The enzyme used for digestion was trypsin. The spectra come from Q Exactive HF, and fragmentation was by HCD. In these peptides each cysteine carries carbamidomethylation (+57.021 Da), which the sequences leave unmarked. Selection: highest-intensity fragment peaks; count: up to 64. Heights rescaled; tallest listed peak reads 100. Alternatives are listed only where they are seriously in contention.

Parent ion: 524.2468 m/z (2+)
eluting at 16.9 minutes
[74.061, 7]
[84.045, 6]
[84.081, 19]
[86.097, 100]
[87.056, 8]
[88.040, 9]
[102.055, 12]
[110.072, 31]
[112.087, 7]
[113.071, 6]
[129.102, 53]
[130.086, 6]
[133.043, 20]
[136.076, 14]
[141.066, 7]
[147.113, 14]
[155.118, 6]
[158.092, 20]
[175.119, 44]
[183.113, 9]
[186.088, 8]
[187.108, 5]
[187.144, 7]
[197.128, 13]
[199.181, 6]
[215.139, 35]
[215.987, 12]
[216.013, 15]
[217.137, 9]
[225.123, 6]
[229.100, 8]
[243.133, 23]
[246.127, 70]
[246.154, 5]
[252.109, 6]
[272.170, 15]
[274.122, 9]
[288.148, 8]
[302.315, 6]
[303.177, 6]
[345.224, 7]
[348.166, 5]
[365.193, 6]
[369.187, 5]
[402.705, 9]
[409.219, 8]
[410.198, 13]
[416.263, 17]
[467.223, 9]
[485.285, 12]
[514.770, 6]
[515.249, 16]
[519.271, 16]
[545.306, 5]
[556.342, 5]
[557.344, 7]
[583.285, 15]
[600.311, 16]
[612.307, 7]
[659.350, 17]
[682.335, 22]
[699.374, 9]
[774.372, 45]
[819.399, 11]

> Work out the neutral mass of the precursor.
A neutral mass of 1046.479 Da follows from (m/z − 1.00728) × 2.

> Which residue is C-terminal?
That is arginine (R).

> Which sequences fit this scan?
CLDNEAAVR
Probability correct: 0.99

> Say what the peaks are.
E-H2O immonium 84.045, L/I immonium 86.097, N immonium 87.056, D immonium 88.040, E immonium 102.055, R-NH3 immonium 112.087, a1+ 133.043, y1-NH3+ 158.092, y1+ 175.119, a2+ 246.127, b2+ 274.122, y3+ 345.224, y4+ 416.263, parent-H2O++ 515.249, y5+ 545.306, y6+ 659.350, y7+ 774.372
Likely co-fragmented peptide: INHYAICR (2+, m/z 523.77): b3+ 365.193, y4+ 519.271, y5+ 682.335, y6+ 819.399